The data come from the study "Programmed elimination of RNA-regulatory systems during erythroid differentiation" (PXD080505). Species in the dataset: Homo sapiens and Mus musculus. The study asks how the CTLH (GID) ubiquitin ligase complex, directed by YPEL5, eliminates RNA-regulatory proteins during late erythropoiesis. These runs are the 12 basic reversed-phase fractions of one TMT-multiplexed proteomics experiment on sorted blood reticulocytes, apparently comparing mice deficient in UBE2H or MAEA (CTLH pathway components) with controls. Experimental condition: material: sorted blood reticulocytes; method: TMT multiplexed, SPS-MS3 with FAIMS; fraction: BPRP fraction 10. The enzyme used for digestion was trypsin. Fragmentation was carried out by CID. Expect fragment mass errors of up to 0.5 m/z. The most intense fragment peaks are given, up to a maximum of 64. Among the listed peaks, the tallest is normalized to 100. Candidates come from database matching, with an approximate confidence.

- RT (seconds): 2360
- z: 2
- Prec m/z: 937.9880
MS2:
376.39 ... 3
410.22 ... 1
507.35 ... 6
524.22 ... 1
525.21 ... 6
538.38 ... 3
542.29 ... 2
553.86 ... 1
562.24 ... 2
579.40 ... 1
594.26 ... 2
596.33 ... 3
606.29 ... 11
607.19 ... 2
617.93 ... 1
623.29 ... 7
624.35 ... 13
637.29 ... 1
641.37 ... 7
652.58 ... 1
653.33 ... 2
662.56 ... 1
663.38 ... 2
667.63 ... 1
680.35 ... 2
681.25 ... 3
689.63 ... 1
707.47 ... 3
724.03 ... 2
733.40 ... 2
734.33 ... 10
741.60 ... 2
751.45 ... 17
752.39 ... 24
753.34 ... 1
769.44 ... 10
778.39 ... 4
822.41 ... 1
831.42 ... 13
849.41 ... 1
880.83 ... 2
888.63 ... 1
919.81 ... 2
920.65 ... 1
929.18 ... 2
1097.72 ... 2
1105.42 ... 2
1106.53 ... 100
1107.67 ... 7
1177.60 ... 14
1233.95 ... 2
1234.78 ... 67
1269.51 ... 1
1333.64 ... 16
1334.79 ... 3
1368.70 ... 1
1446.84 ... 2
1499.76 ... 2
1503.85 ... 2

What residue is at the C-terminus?
Lysine, symbol K.

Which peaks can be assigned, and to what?
y1 +K(+229.16) at 376.39; y2 +M at 507.35; y3 +V at 606.29; y5 +GD at 778.39; y8 +PAC(+57.02) at 1106.53; y9 +A at 1177.60; y10 +G at 1234.78; y11 +V at 1333.64; y15(2+) at 831.42; b7 at 641.37; b9 +GA at 769.44; b15 at 1368.70; b6-NH3 at 525.21; b7-H2O at 623.29; b7-NH3 at 624.35; b8-H2O at 680.35; b8-NH3 at 681.25; b9-H2O at 751.45; b9-NH3 or y13(2+) at 752.39; y3 iso1 at 607.19; y8 iso1 at 1107.67; y11 iso1 at 1334.79

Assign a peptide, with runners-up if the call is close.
{"NVGTGLVGAPAC(+57.02)GDVMK(+229.16)": "secure"}

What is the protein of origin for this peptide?
Iron-sulfur cluster assembly enzyme ISCU (ISCU, Q9H1K1, Homo sapiens), residues 58 to 74 (shared; other genes: 1).

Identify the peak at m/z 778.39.
m/z 778.39 is y5: the last 5 residues (GDVMK), charge 1+.